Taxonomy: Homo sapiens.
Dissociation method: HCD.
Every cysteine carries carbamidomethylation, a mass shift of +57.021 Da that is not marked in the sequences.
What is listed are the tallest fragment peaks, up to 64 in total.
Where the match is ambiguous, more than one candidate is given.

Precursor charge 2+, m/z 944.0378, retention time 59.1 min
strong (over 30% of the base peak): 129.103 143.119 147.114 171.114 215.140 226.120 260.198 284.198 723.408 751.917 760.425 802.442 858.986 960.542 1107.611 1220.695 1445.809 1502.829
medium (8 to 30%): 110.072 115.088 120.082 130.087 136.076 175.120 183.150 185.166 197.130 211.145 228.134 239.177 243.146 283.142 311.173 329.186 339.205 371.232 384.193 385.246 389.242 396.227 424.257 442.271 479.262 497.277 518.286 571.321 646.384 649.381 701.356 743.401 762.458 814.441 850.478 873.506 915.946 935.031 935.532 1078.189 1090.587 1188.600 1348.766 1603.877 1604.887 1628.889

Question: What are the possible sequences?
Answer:
  GILTGPQLFSLNKEELK [0.99]

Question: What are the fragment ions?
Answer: 120.082 [imm. F], 129.103 [y1-H2O], 130.087 [y1-NH3], 143.119 [a2], 147.114 [y1], 171.114 [b2], 197.130 [internal LT-H2O], 215.140 [internal LT], 226.120 [internal PQ], 228.134 [internal LN], 243.146 [internal NK], 260.198 [y2], 283.142 [internal GPQ], 284.198 [b3], 339.205 [internal PQL], 371.232 [y3-H2O], 384.193 [internal TGPQ], 385.246 [b4], 389.242 [y3], 396.227 [internal GPQL], 424.257 [b5-H2O], 442.271 [b5], 518.286 [y4], 646.384 [y5], 723.408 [y12^2+], 743.401 [y6-NH3], 751.917 [y13^2+], 760.425 [y6], 762.458 [b8-H2O], 802.442 [y14^2+], 814.441 [b15^2+], 850.478 [y15-NH3^2+], 858.986 [y15^2+], 873.506 [y7], 935.031 [parent-H2O^2+], 935.532 [parent-NH3^2+], 960.542 [y8], 1090.587 [y9-NH3], 1107.611 [y9], 1220.695 [y10], 1348.766 [y11], 1445.809 [y12], 1502.829 [y13], 1603.877 [y14], 1604.887 [y14 isotope]

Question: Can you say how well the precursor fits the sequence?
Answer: Calculated m/z: 944.0329; error: +5.2 ppm.